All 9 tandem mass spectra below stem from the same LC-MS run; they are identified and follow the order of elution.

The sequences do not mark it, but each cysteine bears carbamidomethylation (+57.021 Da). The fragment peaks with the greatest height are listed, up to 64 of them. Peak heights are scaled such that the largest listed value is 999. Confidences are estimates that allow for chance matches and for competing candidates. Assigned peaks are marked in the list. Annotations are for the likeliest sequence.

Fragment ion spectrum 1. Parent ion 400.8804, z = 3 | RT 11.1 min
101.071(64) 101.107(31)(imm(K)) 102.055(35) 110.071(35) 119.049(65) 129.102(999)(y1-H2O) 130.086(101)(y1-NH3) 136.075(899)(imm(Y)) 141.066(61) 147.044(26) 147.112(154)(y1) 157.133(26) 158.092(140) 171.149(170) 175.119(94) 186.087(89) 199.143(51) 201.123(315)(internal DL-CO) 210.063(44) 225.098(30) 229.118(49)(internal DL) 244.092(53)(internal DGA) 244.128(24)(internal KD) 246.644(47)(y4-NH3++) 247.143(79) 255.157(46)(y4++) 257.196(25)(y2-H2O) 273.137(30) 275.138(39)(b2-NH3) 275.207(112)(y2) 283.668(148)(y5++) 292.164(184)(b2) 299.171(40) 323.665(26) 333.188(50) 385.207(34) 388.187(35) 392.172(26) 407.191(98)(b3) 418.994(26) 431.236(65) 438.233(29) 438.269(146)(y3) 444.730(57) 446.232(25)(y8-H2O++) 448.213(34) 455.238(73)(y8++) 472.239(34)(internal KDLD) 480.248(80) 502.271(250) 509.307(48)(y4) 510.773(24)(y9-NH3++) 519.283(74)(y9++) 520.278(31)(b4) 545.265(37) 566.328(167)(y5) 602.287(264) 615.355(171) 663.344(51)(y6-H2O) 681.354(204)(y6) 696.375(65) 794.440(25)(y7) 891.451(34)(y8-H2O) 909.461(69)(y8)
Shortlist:
  YKDLDGAYKK, probability 0.99
Modifications: none | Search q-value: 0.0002 | Order not fixed by the main ion series: none

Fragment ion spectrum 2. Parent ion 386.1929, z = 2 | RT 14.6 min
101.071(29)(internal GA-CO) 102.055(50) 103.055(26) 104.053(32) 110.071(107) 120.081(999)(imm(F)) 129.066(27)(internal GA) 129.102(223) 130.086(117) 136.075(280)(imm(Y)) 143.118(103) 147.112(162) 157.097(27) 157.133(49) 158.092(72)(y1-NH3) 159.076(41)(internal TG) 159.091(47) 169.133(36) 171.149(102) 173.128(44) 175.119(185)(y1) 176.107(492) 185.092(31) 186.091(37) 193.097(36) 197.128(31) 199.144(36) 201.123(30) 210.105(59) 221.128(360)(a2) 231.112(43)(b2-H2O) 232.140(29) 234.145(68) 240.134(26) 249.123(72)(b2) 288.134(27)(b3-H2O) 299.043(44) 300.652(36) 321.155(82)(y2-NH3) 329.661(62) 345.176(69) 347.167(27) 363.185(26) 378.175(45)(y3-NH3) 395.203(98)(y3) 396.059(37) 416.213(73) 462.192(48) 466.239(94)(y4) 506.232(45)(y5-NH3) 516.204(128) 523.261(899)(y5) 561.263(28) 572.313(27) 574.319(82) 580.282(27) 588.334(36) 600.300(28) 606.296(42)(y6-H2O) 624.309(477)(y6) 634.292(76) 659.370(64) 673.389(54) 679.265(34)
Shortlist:
  FTGAGYR, probability 0.99
Modifications: none | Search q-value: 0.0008 | Order not fixed by the main ion series: G5-Y6

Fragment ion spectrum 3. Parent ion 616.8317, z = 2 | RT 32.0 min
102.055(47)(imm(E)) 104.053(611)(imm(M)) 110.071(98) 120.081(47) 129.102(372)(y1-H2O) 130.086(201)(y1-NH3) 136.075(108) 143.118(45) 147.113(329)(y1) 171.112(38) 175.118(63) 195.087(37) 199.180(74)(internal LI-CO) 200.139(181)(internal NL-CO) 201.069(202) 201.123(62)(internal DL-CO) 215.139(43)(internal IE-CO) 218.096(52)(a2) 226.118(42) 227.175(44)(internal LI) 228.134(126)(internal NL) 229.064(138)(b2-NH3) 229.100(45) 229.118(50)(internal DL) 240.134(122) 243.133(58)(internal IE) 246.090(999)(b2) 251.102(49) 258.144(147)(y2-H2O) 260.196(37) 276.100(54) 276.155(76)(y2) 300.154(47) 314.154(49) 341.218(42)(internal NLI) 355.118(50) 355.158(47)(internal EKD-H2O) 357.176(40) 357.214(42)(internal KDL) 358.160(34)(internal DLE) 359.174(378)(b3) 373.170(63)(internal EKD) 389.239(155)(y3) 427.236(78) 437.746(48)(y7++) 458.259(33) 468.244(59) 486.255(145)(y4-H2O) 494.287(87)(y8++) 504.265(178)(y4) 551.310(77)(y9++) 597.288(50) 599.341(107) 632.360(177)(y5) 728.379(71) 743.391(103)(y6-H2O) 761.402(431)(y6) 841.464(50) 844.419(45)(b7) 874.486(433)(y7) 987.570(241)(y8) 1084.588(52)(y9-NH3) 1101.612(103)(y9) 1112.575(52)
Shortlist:
  MNLIEKDLEK, probability 0.99
Modifications: none | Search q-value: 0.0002 | Order not fixed by the main ion series: none

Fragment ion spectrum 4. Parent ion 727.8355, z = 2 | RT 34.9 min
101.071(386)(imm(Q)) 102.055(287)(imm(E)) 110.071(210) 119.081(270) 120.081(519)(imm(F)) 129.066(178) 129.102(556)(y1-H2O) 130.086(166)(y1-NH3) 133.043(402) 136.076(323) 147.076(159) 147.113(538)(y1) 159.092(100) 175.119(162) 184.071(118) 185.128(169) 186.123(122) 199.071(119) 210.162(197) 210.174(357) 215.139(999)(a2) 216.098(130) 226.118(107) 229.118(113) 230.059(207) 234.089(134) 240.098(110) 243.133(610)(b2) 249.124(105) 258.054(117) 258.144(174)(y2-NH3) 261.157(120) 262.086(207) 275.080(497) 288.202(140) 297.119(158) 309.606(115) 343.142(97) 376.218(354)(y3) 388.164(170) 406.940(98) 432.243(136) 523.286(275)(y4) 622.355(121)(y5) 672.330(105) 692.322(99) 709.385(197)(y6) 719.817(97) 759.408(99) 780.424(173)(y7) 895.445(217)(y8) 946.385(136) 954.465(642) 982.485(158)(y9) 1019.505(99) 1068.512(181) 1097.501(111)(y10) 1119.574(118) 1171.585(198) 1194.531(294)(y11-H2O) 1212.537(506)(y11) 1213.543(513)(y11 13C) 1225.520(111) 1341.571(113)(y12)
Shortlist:
  LEDDSDASVFTQK, probability 0.99
Modifications: none | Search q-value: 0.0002 | Order not fixed by the main ion series: T11-Q12

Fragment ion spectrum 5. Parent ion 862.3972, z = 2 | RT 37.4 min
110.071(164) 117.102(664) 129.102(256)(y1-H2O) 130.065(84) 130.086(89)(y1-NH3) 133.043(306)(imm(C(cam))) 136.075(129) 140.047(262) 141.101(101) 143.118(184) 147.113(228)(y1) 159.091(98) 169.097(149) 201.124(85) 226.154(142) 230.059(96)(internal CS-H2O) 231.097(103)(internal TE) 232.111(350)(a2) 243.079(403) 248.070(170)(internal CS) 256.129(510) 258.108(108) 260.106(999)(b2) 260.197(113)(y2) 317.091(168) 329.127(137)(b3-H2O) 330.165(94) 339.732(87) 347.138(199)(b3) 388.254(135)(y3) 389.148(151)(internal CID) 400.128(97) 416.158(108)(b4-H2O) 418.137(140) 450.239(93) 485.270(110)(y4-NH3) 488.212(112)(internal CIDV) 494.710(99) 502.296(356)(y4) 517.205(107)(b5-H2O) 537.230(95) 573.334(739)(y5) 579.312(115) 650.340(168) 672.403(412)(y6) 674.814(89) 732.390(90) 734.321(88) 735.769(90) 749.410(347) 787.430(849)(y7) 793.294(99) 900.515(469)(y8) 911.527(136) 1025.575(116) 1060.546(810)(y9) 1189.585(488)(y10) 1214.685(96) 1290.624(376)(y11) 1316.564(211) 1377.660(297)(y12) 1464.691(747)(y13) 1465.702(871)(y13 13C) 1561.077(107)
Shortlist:
  VCSSTECIDVANQIK, probability 0.90
Modifications: only the fixed ones | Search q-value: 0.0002 | Order not fixed by the main ion series: V1-C2

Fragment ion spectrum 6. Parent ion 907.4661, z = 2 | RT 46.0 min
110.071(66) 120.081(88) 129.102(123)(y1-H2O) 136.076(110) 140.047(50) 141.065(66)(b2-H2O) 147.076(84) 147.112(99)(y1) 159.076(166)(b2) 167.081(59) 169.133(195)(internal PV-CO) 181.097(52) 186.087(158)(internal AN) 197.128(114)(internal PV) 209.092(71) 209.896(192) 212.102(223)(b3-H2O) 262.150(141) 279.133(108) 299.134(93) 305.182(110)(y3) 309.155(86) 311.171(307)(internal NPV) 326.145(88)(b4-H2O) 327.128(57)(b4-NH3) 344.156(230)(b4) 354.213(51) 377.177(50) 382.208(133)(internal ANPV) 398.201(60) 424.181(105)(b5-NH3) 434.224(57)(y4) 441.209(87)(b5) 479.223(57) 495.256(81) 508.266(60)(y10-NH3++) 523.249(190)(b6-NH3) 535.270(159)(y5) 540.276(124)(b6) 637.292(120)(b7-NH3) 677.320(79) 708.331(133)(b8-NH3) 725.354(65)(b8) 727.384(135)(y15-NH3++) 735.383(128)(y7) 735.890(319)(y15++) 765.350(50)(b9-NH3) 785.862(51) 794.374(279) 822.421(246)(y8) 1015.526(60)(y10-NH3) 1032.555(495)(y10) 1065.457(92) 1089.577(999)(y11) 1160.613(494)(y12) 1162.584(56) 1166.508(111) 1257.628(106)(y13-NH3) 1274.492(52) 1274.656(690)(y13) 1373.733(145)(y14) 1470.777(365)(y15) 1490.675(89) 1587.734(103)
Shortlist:
  GTANPVNAGPISSLTESAK, probability 0.99
Modifications: none | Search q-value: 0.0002 | Order not fixed by the main ion series: G1-T2, A3-N4, P10-I11, S13-L14, S17-A18

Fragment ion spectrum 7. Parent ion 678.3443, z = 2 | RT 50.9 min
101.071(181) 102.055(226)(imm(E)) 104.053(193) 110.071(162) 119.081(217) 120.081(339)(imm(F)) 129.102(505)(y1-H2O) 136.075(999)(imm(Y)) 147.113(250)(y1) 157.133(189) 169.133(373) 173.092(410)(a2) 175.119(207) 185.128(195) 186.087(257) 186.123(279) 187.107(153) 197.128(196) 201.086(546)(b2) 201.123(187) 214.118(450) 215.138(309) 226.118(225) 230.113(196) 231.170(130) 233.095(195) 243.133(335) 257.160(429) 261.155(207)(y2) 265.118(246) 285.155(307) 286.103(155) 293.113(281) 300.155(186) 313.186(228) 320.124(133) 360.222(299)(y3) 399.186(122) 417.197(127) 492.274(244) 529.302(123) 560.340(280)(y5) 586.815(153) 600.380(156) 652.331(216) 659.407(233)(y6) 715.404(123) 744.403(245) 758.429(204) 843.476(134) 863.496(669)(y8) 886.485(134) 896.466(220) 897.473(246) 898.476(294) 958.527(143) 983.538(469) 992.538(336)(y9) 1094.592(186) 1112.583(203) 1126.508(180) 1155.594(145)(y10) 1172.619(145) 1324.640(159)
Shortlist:
  AEYEGFVSIVNK, probability 0.99
Modifications: none | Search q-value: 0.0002 | Order not fixed by the main ion series: A1-E2, G5-F6, S8-I9

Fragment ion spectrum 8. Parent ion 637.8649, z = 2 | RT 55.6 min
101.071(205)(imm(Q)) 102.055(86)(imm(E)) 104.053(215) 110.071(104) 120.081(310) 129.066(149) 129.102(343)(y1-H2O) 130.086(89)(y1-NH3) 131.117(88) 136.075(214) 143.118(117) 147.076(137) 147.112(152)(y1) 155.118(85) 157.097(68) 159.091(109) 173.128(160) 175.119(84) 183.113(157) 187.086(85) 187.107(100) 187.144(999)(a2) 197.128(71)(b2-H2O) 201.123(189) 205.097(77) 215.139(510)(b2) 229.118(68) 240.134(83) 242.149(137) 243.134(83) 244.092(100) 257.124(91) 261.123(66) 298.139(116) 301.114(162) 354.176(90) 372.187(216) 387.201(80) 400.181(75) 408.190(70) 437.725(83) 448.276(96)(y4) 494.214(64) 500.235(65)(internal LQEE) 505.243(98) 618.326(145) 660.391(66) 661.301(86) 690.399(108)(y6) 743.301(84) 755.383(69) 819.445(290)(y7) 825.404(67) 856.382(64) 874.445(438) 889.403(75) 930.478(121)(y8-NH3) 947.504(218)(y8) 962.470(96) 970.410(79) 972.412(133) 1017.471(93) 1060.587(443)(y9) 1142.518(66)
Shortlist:
  TILQEELSTLK, probability 0.99
Modifications: none | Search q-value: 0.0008 | Order not fixed by the main ion series: T1-I2, E6-L7, S8-L10

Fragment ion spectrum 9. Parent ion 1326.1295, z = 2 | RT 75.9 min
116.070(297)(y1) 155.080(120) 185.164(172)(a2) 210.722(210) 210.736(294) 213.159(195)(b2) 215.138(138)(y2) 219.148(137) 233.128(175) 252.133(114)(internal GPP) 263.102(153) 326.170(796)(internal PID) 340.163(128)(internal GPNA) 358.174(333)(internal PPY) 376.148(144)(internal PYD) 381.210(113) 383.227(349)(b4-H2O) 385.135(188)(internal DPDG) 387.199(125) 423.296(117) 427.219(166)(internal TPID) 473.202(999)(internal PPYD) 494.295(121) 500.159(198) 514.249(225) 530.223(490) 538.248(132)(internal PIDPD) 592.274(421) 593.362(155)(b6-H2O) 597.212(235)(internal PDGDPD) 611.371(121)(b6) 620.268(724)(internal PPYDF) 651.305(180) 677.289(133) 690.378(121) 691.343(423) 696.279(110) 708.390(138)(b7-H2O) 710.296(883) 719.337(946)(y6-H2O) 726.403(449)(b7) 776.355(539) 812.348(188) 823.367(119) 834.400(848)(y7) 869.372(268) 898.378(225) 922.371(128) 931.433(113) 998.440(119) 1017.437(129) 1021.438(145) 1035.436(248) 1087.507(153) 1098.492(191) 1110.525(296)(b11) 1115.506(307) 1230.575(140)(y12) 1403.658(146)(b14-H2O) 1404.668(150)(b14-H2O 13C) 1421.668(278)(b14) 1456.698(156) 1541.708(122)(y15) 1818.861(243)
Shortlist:
  LVSTPIDPDGDPDVGPNAGPPYDFVP, probability 0.90
Modifications: none | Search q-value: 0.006 | Order not fixed by the main ion series: L1-V2, S3-I6, P8-D11, P12-V14, G15-G19, P20-F24

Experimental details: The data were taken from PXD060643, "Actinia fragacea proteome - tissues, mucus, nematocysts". Sample source (organism): Actinia fragacea. Sample conditions: extract: SDT buffer protein extract, trypsin digest. Protease for the digest: trypsin. MS used: Q Exactive HF.